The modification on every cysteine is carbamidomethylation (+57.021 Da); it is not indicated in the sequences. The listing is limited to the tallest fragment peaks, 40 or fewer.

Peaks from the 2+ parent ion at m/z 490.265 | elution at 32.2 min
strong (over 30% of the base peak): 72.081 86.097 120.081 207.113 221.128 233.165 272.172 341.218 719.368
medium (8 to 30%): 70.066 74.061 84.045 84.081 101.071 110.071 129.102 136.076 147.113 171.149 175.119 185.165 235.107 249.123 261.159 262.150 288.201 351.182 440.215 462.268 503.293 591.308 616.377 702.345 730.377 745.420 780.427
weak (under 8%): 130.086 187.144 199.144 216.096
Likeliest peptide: no reliable match
Neutral mass: 978.515 Da

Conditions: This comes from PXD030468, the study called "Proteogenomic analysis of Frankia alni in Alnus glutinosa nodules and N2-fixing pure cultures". Sample conditions: organism: Frankia alni; strain: ACN14a. Digestion of the proteins employed trypsin. Acquisition was done on Q Exactive HF.